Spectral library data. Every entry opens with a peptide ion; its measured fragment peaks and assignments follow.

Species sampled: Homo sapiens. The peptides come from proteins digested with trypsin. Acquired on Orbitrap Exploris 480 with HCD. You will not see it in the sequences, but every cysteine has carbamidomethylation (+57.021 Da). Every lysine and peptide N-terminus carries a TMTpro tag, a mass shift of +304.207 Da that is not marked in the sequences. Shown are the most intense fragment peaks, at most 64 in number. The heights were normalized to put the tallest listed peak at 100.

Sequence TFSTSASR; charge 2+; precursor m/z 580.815
110.07	5	?
111.72	4	?
111.83	4	?
112.05	3	?
112.09	7	imm R-NH3
115.09	4	?
116.07	5	?
120.08	9	imm F
136.06	4	?
158.09	13	y_1-NH3
159.08	5	?
173.15	4	?
175.12	34	y_1
212.10	5	?
229.13	11	?
230.11	10	?
230.17	28	?
245.12	8	y_2-NH3
262.15	3	y_2
276.22	8	?
305.21	13	intact tag
316.16	4	y_3-NH3
321.21	4	?
324.18	8	?
333.19	4	y_3
350.23	3	?
352.18	4	?
378.27	3	a_1
388.29	4	?
406.26	9	b_1
420.22	5	y_4
451.32	8	?
508.34	4	?
521.26	4	y_5
548.34	5	?
553.33	8	b_2
562.35	4	?
571.81	4	p-H2O^2+
577.33	3	?
608.30	4	y_6
640.36	6	b_3
723.40	4	b_4-H2O
741.41	4	b_4
755.37	8	y_7
810.43	6	b_5-H2O
828.44	6	b_5
856.41	4	?
913.44	4	?
931.46	8	?
939.54	4	?
940.55	5	?
944.46	4	?
960.47	3	?
961.48	8	?
970.47	3	?
985.48	3	?
986.48	7	?
987.49	16	?
988.48	24	?
1003.49	19	?
1004.50	35	?
1005.50	100	?
1034.50	5	?
1035.50	5	?
Reliability: secure, 99%

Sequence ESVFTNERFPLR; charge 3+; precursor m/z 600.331
110.07	8	?
112.09	13	imm R-NH3
115.09	6	?
116.07	8	?
118.06	5	?
120.07	9	?
120.08	74	imm F
136.08	10	?
151.10	5	?
158.09	12	y_1-NH3
159.11	6	?
175.12	100	y_1
183.15	6	internal PL-CO
211.14	5	internal PL
230.17	16	?
288.20	15	y_2
297.14	19	?
304.21	6	?
305.21	51	intact tag
323.22	12	?
344.72	10	y_5^2+
354.21	12	?
368.23	13	y_3-NH3
385.26	24	y_3
420.24	6	?
434.26	12	b_1
436.26	5	?
451.32	14	?
503.28	7	b_2-H2O
515.30	5	y_4-NH3
521.29	33	b_2
532.32	20	y_4
564.40	7	?
592.36	12	a_3
620.36	37	b_3
634.33	9	b_8^2+
671.40	11	y_5-NH3
683.37	13	y_11^2+
767.43	7	b_4
781.49	26	?
800.44	10	y_6-NH3
812.92	8	?
813.42	13	?
813.92	17	?
821.43	22	?
821.93	37	?
822.43	49	?
822.93	54	?
830.50	8	?
863.42	6	?
914.48	14	y_7-NH3
972.52	5	?
1015.53	19	y_8-NH3
1028.58	5	?
1043.60	17	?
1044.60	19	?
1045.61	42	?
1119.59	6	?
1162.60	26	y_9-NH3
1261.67	7	y_10-NH3
1348.70	14	y_11-NH3
1439.75	5	?
1441.75	9	?
1442.75	9	?
Reliability: secure, 99%